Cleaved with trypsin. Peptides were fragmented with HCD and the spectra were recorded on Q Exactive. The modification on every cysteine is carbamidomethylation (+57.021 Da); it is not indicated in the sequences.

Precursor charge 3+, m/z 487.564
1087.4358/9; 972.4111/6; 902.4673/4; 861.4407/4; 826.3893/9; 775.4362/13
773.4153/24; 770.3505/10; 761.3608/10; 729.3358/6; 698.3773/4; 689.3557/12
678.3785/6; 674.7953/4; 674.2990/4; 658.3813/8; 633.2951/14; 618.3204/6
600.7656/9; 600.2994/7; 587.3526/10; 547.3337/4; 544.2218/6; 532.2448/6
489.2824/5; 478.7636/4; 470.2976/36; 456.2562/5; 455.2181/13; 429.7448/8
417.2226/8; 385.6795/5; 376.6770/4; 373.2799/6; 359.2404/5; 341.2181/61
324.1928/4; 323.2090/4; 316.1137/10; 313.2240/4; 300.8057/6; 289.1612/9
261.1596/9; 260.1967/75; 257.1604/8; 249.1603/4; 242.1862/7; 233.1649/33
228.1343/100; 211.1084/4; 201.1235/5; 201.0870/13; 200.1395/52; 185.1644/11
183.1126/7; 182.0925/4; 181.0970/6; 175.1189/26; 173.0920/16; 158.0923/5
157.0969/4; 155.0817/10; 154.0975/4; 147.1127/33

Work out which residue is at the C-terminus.
Arginine, symbol R.

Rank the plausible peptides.
* IFIDSDHTDNQR 0.99

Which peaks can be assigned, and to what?
158.0923: y1-NH3, 175.1189: y1, 233.1649: a2, 261.1596: b2, 376.6770: y6-H2O++, 385.6795: y6++, 417.2226: y3, 532.2448: y4, 544.2218: y9++, 600.7656: y10++, 633.2951: y5, 674.2990: y11++, 674.7953: y11++ iso1, 770.3505: y6, 972.4111: y8, 1087.4358: y9